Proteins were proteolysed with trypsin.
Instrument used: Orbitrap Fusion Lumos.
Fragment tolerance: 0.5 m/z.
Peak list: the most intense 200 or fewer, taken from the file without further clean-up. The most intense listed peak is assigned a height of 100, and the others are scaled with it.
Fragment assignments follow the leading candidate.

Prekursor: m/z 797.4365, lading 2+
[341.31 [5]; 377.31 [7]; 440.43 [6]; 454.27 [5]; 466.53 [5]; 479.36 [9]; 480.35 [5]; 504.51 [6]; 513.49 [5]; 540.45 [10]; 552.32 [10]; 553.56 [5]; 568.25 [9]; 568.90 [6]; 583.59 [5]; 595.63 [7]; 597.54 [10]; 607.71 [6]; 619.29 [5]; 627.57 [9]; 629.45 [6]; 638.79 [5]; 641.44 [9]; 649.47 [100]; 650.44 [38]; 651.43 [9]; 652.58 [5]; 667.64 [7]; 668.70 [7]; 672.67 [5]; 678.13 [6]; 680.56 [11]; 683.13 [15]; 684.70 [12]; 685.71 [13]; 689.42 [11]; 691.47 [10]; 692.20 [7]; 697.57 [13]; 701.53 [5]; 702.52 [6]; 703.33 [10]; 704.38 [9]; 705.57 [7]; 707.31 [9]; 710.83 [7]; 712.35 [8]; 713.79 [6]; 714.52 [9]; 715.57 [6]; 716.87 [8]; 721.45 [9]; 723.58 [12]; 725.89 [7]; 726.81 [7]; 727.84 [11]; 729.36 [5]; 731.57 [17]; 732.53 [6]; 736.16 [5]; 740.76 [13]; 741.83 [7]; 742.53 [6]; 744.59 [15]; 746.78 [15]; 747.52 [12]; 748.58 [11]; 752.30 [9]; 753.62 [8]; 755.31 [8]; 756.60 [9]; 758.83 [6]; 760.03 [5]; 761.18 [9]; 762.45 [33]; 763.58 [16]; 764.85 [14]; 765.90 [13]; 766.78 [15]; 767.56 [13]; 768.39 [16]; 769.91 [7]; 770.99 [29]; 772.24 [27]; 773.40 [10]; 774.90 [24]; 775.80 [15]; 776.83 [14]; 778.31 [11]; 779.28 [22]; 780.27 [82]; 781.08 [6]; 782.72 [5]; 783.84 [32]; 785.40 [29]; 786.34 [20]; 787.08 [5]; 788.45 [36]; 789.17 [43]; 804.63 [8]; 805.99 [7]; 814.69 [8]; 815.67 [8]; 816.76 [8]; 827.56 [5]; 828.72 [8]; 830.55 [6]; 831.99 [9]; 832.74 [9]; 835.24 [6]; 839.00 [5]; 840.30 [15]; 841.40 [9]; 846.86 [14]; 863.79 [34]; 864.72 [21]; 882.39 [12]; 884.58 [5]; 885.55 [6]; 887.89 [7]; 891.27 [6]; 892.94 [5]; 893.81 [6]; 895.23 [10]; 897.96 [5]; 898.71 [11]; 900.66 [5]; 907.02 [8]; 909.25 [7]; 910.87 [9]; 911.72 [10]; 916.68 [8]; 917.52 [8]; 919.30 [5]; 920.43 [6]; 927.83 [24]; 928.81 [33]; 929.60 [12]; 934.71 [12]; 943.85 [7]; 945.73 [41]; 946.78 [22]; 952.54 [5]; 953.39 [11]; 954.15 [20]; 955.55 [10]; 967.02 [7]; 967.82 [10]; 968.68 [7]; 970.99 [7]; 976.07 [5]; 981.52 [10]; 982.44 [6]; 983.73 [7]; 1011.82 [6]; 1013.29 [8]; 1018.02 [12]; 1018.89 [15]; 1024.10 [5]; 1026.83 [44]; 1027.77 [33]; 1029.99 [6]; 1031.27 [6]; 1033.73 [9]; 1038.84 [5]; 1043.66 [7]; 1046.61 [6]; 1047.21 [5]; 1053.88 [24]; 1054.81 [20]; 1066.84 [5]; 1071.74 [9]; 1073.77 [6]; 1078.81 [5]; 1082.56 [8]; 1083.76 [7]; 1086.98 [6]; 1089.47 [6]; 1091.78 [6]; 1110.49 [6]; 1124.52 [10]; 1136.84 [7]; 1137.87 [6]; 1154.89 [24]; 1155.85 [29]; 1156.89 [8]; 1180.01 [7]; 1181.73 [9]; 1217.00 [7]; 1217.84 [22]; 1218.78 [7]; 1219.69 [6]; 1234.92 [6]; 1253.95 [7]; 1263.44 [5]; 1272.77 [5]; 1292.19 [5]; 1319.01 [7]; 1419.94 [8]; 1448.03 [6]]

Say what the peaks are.
552.32 → y4
649.47 → y5 +P
762.45 → y6 +I
863.79 → y7 +T
1026.83 → y8 +Y
1154.89 → y9 +Q
1253.95 → y10 +V
684.70 → y11²⁺ +N
341.31 → b3 +ILN
440.43 → b4 +V
731.57 → b6 +QY
945.73 → b8 +TI
1419.94 → b12
1136.84 → y9-H2O
714.52 → b6-NH3
814.69 → b7-H2O
815.67 → b7-NH3
927.83 → b8-H2O
928.81 → b8-NH3
788.45 → parent-H2O²⁺
650.44 → y5 M+1
732.53 → b6 M+1
763.58 → y6 M+1
864.72 → y7 M+1
946.78 → b8 M+1
1027.77 → y8 M+1
1137.87 → y9-H2O M+1

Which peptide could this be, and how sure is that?
ILNVQYTIPDYVR
Estimated probability: 99%
Not ruled out: none

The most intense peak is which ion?
That peak, m/z 649.47, is y5: the last 5 residues (PDYVR), charge 1+.

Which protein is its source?
non-specific serine/threonine protein kinase (OST3-2, D8R1H8), residues 221 to 233; the same sequence is also encoded elsewhere (other genes: 1).

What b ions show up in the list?
b3, b4, b6, b8 and b12.

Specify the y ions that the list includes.
y4, y5, y6, y7, y8, y9, y10 and y11.